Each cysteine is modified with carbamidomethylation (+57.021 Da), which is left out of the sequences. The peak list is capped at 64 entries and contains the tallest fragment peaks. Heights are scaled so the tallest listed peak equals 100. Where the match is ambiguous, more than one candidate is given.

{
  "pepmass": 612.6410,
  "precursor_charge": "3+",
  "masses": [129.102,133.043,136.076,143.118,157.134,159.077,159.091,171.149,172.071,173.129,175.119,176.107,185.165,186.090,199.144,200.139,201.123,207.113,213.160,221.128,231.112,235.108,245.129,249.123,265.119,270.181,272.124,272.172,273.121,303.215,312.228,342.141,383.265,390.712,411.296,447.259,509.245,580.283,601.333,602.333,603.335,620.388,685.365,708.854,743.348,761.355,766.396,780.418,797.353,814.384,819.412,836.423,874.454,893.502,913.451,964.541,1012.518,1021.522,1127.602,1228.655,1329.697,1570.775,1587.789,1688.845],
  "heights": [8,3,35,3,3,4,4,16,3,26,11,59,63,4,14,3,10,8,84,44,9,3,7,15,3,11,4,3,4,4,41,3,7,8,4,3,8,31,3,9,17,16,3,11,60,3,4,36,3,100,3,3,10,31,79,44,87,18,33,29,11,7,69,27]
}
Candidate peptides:
1) FTGNSTTYALCGFLRK	0.99
PTMs: only the fixed ones
Formula: C82H126N22O24S
Precursor mass error: -1.3 ppm
Protein match: 40S ribosomal protein S21 (NEMVEDRAFT_v1g109201, A7S8Q0)
Organism: Nematostella vectensis
Measured neutral mass: 1834.901 Da
Residues the ladder does not order: G3-S5, G12-L14, R15-K16
Assignments: 129.10 y1-H2O, 133.04 imm(C(cam)), 136.08 imm(Y), 200.14 y3-NH3++, 221.13 a2, 231.11 b2-H2O, 249.12 b2, 273.12 internal TGN, 303.22 y2, 390.71 y6++, 447.26 y7++, 620.39 y5, 780.42 y6, 893.50 y7, 964.54 y8, 1127.60 y9, 1228.66 y10, 1329.70 y11, 1570.78 y14-NH3, 1587.79 y14, 1688.85 y15

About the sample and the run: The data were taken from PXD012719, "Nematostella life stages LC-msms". This one is from Nematostella vectensis. Protease: trypsin. MS/MS acquired on Q Exactive. Note that fragments of known charge are reported as if singly charged.